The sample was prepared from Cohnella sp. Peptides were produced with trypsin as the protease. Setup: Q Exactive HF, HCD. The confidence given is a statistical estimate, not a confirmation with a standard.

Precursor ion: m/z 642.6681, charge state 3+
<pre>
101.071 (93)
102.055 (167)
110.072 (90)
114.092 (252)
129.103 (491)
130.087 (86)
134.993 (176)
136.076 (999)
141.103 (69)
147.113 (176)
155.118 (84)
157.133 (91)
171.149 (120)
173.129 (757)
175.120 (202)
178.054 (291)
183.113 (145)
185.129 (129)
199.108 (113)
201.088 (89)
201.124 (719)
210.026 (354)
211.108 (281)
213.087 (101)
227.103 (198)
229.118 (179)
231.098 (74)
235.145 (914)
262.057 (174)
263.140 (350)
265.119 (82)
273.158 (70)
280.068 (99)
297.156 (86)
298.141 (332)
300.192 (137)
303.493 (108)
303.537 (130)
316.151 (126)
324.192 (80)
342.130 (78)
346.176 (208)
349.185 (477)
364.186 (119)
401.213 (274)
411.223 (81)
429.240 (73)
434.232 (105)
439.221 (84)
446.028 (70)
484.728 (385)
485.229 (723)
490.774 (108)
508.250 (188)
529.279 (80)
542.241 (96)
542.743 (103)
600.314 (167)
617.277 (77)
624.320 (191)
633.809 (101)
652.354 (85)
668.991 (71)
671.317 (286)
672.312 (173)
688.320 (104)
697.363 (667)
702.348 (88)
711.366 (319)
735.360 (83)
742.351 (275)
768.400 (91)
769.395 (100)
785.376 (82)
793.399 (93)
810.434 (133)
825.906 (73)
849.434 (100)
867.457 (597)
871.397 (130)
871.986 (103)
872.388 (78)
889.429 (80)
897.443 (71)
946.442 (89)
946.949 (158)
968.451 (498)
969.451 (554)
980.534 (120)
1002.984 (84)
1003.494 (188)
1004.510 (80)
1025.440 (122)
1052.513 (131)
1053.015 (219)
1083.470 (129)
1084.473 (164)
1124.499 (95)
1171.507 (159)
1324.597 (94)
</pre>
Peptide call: (+42.01)-VSLSIKETEEAPAQPER
Probability correct: 0.85
Could also be: none in contention
Elemental formula: C82H136N22O31
Error: +4.3 ppm
Explained intensity: 21%
Backbone bonds with an ion: 9 of 16
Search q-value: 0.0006
Interpreted peaks: 101.071 immonium Q, 102.055 immonium E, 114.092 a1, 175.120 y1, 201.124 a2, 211.108 b2-H2O, 229.118 b2, 324.192 b3-H2O, 349.185 y6²⁺, 401.213 y3, 411.223 b4-H2O, 429.240 b4, 529.279 y4, 600.314 y5, 697.363 y6, 768.400 y7, 849.434 y15²⁺, 897.443 y8